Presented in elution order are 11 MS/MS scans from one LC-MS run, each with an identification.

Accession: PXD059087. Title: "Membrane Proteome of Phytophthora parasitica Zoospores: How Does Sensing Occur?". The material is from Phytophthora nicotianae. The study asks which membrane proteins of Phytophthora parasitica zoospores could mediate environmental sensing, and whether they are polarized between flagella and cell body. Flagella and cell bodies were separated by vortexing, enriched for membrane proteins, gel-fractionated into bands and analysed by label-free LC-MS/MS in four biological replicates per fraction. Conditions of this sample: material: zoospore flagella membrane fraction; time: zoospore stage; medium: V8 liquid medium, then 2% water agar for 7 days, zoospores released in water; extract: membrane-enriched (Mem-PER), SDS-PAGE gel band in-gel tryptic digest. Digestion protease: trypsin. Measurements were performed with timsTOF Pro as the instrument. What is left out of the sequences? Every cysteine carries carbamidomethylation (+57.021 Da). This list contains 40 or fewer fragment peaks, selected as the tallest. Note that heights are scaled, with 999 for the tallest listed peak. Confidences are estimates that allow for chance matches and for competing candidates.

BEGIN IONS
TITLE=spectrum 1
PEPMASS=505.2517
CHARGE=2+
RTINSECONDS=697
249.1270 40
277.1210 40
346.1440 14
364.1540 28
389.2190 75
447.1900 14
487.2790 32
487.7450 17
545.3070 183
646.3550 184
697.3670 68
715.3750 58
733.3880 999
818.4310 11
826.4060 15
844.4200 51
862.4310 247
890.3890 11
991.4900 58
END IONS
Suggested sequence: FESTGVVDR
P(correct): 0.99
Calculated mass: 1008.4876 Da | Observed mass: 1008.489 Da
Labelled peaks:
y7	733.3880
y8	862.4310
y6	646.3550
y5	545.3070
y3	389.2190
y7-18	715.3750
y8-18	844.4200
b2	277.1210
a2	249.1270
b3	364.1540
b4-18	447.1900
b3-18	346.1440

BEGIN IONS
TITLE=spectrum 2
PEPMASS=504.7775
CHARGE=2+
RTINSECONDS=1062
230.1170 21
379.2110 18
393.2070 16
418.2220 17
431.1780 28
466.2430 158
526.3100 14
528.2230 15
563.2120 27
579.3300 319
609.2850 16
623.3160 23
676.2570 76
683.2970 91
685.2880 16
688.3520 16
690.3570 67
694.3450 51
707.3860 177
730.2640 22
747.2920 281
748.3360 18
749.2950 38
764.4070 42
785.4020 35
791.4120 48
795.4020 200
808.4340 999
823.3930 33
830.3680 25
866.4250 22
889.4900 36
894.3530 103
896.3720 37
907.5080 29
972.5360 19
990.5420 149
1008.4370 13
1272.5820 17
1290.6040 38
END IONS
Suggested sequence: TVTQLSGFR
P(correct): 0.99
Calculated mass: 1007.5400 Da | Observed mass: 1007.540 Da
Labelled peaks:
y7	808.4340
y5	579.3300
y6	707.3860
y4	466.2430
y6-17	690.3570
y7-17	791.4120
y8-18	889.4900
y8	907.5080
internal-TQ	230.1170
y3	379.2110

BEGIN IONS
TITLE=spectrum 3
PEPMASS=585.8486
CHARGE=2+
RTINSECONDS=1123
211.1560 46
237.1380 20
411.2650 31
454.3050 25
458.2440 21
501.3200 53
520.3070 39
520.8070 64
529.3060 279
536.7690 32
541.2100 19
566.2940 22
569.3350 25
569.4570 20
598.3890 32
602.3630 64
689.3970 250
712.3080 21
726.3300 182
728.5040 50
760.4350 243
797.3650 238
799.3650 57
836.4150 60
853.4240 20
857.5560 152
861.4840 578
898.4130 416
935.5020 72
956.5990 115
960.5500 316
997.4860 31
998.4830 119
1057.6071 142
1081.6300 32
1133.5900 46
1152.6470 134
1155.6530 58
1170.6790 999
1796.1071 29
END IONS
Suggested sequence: IPVTASTAIAAR
P(correct): 0.99
Calculated mass: 1169.6768 Da | Observed mass: 1169.683 Da
Labelled peaks:
y9	861.4840
y10	960.5500
y11^2+	529.3060
y7	689.3970
y8	760.4350
y11	1057.6071
y6	602.3630
y5	501.3200
y11-18^2+	520.3070
b4	411.2650
b6	569.3350
Further peaks fit a co-eluting peptide: ATVTACDYLR, charge 2, m/z 585.29; its peaks: y4 566.2940, y5 726.3300, y6 797.3650, y7 898.4130, y8 997.4860

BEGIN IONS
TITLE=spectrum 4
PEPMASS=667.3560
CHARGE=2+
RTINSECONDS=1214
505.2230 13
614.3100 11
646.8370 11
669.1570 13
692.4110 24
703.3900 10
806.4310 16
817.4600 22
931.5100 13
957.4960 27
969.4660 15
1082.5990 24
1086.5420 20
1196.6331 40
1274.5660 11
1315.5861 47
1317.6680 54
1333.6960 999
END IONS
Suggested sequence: HNNLYLMTVTK
P(correct): 0.90
Calculated mass: 1332.6860 Da | Observed mass: 1332.697 Da
Labelled peaks:
p	1333.6960
y10	1196.6331
y6	692.4110
y9	1082.5990
b9	1086.5420
b8-18	969.4660

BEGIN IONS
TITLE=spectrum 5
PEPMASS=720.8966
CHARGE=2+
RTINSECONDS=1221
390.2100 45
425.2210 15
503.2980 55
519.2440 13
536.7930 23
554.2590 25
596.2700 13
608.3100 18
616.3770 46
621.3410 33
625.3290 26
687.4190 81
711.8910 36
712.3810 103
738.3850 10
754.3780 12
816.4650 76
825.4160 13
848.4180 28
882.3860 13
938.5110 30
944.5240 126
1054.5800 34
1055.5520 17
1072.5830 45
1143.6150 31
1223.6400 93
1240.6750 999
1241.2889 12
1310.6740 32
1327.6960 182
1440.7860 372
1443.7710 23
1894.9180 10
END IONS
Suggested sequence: LSPAQQEAILTNR
P(correct): 0.99
Calculated mass: 1439.7732 Da | Observed mass: 1439.779 Da
Labelled peaks:
y11	1240.6750
p	1440.7860
y12	1327.6960
y8	944.5240
p-17^2+	712.3810
y11-17	1223.6400
y6	687.4190
y7	816.4650
y4	503.2980
y5	616.3770
y3	390.2100
y9	1072.5830
p-18^2+	711.8910
y9-18	1054.5800
y12-17	1310.6740
y10	1143.6150
b9	938.5110
b6	625.3290
internal-PAQQE	554.2590
y9^2+	536.7930
b6-17	608.3100
y9-17	1055.5520
b8	825.4160
b7	754.3780

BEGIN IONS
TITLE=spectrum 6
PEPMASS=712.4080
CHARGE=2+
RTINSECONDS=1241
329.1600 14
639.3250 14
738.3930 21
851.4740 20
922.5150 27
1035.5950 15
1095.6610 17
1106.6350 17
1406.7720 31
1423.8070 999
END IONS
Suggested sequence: RGDPNVVIALAGNK
P(correct): 0.90
Calculated mass: 1422.7943 Da | Observed mass: 1422.801 Da
Labelled peaks:
p	1423.8070
b9	922.5150
b7	738.3930
b8	851.4740
b11	1106.6350
y11	1095.6610
b10	1035.5950
b3	329.1600
b6	639.3250

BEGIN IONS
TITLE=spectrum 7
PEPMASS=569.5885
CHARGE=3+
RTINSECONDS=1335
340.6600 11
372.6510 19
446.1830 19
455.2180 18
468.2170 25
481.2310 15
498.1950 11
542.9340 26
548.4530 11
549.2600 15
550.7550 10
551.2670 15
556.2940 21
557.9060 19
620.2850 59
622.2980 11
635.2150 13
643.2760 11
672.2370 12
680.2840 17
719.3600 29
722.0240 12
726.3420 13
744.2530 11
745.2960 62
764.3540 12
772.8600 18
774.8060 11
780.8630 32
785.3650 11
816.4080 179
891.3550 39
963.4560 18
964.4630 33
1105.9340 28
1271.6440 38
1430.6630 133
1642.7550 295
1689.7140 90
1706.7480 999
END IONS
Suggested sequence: M(ox)ECAVHFPVCEVGR
P(correct): 0.90
Calculated mass: 1705.7375 Da | Observed mass: 1705.744 Da
Labelled peaks:
p	1706.7480
y7	816.4080
y12	1430.6630
y5	620.2850
b7	891.3550
y6	719.3600
b7^2+	446.1830
b6^2+	372.6510
y8	963.4560
b6-64	680.2840

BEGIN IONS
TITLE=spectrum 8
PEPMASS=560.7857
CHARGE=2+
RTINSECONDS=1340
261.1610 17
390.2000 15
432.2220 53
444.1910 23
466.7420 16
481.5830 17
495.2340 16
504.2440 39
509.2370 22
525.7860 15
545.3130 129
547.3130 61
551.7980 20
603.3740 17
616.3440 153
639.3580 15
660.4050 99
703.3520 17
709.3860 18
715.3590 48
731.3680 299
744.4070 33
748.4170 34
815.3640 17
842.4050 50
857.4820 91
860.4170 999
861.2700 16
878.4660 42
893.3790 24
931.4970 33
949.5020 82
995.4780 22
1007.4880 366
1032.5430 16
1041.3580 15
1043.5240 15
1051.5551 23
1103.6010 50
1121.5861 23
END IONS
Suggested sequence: IFEDALQER
P(correct): 0.99
Calculated mass: 1119.5560 Da | Observed mass: 1119.557 Da
Labelled peaks:
y7	860.4170
y8	1007.4880
y6	731.3680
y5	616.3440
y4	545.3130
y3	432.2220
y7-18	842.4050
y8^2+	504.2440
b2	261.1610
y8-18^2+	495.2340
b3	390.2000

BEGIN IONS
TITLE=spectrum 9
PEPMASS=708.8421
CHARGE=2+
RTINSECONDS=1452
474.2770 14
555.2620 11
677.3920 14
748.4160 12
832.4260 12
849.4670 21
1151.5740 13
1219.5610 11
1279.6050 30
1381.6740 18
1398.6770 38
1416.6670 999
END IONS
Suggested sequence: HEDWTANFAAVR
P(correct): 0.90
Calculated mass: 1415.6582 Da | Observed mass: 1415.670 Da
Labelled peaks:
p	1416.6670
y11	1279.6050
y8	849.4670
y7	748.4160
y8-17	832.4260

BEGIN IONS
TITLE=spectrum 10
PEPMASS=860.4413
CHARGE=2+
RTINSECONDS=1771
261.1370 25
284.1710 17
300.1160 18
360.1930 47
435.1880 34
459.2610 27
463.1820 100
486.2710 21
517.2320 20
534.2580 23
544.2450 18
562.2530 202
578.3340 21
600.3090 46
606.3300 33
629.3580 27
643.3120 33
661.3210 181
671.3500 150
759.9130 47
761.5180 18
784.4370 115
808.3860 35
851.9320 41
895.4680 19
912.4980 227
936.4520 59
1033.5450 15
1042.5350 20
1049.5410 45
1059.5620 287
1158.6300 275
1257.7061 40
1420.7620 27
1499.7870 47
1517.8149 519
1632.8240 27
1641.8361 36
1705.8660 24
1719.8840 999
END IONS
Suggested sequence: SDPYVVFQLANTTHK
P(correct): 0.99
Calculated mass: 1718.8628 Da | Observed mass: 1718.868 Da
Labelled peaks:
p	1719.8840
y13	1517.8149
y9	1059.5620
y10	1158.6300
y8	912.4980
b5	562.2530
b6	661.3210
y6	671.3500
y7	784.4370
b4	463.1820
b8	936.4520
internal-PYV	360.1930
y13-18	1499.7870
y5	600.3090
b9	1049.5410
p-17^2+	851.9320
y11	1257.7061
b7	808.3860
a4	435.1880
internal-PYVVF	606.3300
b6-18	643.3120
y14	1632.8240
internal-PYVV	459.2610
y12	1420.7620
y11^2+	629.3580
a5	534.2580
y4	486.2710
y9-17	1042.5350
y8-17	895.4680
b3	300.1160
b5-18	544.2450
y2	284.1710

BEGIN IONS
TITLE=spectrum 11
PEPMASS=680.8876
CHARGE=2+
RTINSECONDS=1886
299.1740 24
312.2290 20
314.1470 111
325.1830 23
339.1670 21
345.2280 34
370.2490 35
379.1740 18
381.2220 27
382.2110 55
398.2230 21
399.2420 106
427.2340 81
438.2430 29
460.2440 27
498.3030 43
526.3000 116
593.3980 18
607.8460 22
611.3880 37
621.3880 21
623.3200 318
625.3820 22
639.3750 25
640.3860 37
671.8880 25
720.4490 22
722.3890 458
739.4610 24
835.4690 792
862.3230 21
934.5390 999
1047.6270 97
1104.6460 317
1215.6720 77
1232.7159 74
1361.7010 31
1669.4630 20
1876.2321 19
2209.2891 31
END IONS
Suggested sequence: GAQGIVLVYDVAR
P(correct): 0.99
Calculated mass: 1359.7510 Da | Observed mass: 1359.761 Da
Labelled peaks:
y8	934.5390
y7	835.4690
y6	722.3890
y5	623.3200
y10	1104.6460
b6	526.3000
b4	314.1470
y9	1047.6270
b5	427.2340
y11-17	1215.6720
y11	1232.7159
a6	498.3030
a7	611.3880
y3	345.2280
y4	460.2440
b7	639.3750
p-18^2+	671.8880
internal-QGI	299.1740
b8-18	720.4490
y11-18^2+	607.8460
internal-VLV	312.2290